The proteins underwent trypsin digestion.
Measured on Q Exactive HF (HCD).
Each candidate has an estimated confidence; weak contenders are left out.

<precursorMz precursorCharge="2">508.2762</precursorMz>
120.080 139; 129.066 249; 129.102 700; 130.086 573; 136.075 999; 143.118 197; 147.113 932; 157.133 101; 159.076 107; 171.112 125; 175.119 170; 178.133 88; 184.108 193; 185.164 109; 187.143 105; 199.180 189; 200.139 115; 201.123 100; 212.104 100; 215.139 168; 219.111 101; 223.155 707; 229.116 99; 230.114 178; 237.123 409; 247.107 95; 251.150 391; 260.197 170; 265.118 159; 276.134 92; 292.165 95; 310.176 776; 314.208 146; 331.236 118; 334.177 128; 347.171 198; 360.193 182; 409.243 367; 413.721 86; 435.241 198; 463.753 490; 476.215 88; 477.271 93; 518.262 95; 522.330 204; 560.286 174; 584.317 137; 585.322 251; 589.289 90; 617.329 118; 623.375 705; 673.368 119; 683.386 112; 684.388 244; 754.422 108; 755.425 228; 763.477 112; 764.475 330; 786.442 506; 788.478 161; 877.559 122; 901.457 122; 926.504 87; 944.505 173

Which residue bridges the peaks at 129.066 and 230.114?
The gap comes to 101.048. The residue that fits is threonine (T), residue mass 101.048.

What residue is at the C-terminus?
Lysine, i.e. K.

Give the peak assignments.
y(1) (147.113); y(2) (310.176); y(3) (409.243); y(4) (522.330); y(5) (623.375); y(6) (786.442); y(8) (944.505); b(2) (129.066); b(3) (230.114); y(1)-H2O (129.102); y(1)-NH3 (130.086); y(2)-H2O (292.165); y(7)-H2O++ (435.241); y(8)-H2O (926.504); y(8)-H2O++ (463.753); b(3)-H2O (212.104); b(5)-H2O (476.215); int(GT) (159.076); int(TI-CO) (187.143); int(TI) (215.139); int(TY-CO) (237.123); int(TY-H2O) (247.107); int(TY) (265.118); int(TIV) (314.208); int(YTIV) (477.271); Y immonium (136.075)

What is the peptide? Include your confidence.
AGTYTIVYK
Reliability: secure
Competing matches: -